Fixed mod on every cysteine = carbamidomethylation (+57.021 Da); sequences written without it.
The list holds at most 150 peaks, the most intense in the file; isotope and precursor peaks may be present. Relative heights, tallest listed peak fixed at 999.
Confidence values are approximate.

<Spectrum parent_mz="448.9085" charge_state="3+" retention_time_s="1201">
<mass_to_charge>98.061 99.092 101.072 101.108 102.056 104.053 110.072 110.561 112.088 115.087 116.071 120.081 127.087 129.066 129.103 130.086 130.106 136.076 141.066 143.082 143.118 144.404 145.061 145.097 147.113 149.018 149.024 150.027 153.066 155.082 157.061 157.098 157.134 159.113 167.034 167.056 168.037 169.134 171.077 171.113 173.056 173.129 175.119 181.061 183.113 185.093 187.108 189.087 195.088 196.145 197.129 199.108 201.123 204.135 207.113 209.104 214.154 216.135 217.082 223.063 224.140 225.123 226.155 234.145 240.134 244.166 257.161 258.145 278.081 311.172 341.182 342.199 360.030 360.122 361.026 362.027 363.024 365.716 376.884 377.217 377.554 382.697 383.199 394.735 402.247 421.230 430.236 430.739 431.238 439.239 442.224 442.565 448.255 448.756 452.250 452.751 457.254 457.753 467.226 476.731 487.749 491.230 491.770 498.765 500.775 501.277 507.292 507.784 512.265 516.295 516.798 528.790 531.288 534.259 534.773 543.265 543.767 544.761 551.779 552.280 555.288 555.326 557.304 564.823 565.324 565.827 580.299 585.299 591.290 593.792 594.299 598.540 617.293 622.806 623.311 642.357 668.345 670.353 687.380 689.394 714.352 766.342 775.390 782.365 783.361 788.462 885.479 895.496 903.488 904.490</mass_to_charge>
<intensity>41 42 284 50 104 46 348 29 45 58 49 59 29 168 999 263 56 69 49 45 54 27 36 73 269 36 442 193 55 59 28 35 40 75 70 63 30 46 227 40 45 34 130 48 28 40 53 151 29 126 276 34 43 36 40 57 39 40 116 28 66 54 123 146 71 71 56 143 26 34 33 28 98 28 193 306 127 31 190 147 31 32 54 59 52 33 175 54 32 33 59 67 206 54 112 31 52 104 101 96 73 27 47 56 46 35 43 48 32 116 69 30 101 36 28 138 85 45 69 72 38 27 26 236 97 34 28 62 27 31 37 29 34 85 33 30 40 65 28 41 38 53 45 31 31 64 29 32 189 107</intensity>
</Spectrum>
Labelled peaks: imm. K 101.108 | imm. E 102.056 | imm. R-NH3 112.088 | y_1-H2O 129.103 | y_1-NH3 130.086 | y_1-H2O isotope 130.106 | y_1 147.113 | a_2 189.087 | y_2-H2O 216.135 | b_2 217.082 | y_2 234.145 | y_10^3 376.884 | y_10^3 isotope 377.217 | y_10^3 2nd isotope 377.554 | y_7^2 394.735 | y_8^2 452.250 | y_8^2 isotope 452.751 | b_9^2 491.770 | y_9-H2O^2 507.292 | y_9-NH3^2 507.784 | y_9^2 516.295 | y_9^2 isotope 516.798 | y_10^2 564.823 | y_10^2 isotope 565.324 | y_10^2 2nd isotope 565.827 | b_11-NH3^2 591.290 | y_6 689.394 | y_7 788.462 | y_8-H2O 885.479 | y_8 903.488 | y_8 isotope 904.490
Plausible peptides:
  TDPKDVARVESK: near certain
PTMs: none
Molecular formula: C56H97N17O21
Intensity explained: 32%
Bonds covered: 8 of 11
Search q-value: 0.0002

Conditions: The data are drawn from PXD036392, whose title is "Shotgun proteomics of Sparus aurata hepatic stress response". The sample derives from Sparus aurata. Proteins were digested with trypsin. The experiment used Q Exactive as its mass spectrometer.